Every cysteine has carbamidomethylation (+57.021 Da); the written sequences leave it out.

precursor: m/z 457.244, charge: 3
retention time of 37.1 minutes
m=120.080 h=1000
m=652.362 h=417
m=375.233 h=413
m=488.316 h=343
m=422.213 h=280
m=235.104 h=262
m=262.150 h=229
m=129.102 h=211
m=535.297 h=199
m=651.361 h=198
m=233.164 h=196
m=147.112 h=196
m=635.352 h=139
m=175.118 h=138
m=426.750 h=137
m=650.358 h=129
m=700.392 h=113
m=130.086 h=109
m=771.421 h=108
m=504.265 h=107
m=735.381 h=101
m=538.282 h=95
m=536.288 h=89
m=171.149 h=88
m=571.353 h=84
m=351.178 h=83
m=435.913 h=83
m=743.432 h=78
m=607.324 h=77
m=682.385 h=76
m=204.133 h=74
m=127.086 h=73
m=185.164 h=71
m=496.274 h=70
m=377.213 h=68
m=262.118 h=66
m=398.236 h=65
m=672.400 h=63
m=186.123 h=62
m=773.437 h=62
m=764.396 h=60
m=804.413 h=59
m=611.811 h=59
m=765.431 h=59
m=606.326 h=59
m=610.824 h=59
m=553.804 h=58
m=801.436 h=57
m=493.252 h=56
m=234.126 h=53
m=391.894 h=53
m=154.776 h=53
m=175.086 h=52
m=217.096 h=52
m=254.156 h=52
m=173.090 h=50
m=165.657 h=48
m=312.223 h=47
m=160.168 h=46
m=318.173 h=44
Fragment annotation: y1 = 175.118, y2 = 262.150, y3 = 375.233, y4 = 488.316, y5 = 635.352, y6 = 764.396, b4 = 351.178, b5 = 422.213, b6 = 535.297, b7 = 606.326, b8 = 735.381, y5-CH4SO = 571.353, y6-CH4SO = 700.392, p-CH4SO^3+ = 435.913
Peptide: GGHVAIAEM(+15.99)LLSR
Match confidence: 90%
Explained intensity: 31%; Bonds covered: 9 of 12; Precursor neutral mass: 1368.710 Da; Residues whose order the peaks leave open: G1-V4

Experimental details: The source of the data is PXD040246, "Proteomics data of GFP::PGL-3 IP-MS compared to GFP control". The sample comes from Caenorhabditis elegans. Sample details: material: embryos; treatment: heat stress (26 °C); extract: GFP-Trap immunoprecipitation. The digest was prepared with trypsin. Instrument: Orbitrap Exploris 480; fragmentation: HCD.